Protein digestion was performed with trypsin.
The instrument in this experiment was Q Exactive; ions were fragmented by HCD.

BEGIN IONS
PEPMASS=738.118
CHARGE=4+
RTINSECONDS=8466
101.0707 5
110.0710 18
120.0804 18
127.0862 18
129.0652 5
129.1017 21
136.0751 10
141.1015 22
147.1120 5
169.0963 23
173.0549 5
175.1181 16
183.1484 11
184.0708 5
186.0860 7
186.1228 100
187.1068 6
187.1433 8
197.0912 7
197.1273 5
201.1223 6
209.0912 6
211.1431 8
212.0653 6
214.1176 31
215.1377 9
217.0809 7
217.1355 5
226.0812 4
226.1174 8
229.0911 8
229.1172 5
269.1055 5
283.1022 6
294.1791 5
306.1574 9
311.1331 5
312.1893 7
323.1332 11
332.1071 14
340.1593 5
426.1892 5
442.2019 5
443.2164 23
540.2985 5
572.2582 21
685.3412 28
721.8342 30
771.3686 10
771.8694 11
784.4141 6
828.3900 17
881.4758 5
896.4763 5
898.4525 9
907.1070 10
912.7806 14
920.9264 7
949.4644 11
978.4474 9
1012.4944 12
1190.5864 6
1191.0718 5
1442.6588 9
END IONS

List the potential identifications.
1) NVNNKPLTLDGQNVTDDVNNVLEHMR (0.99)

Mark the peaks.
101.07	imm(Q)
110.07	imm(H)
173.05	int DG
175.12	y1
183.15	int PL-CO
186.09	int GQ
186.12	a2
187.14	int LT-CO
197.09	b2-NH3
197.13	int LT-H2O
201.12	int VT
211.14	int PL
214.12	b2
215.14	int LT
217.08	int TD
229.09	int NN
229.12	y5(3+)
269.11	int HM
294.18	int PLT-H2O
306.16	y2
311.13	b3-NH3
312.19	int PLT
332.11	int TDD
426.19	y3-NH3
442.20	b4
443.22	y3
540.30	int PLTLD
572.26	y4
685.34	y5
721.83	y12(2+)
771.37	y13(2+)
771.87	y13(2+)+i
784.41	y6
828.39	y14(2+)
881.48	b8
898.45	y7
912.78	y24(3+)
920.93	y16(2+)
978.45	y17(2+)
1012.49	y8
1190.59	y21(2+)
1442.66	y12

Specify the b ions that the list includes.
b2, b4 and b8.

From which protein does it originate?
Glucose-6-phosphate isomerase (bma-gpi-1, A0A0I9NC48), residues 476 to 501.

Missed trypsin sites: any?
No site was missed.

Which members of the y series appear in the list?
y1, y2, y3, y4, y5, y6, y7, y8, y12, y13, y14, y16, y17, y21 and y24.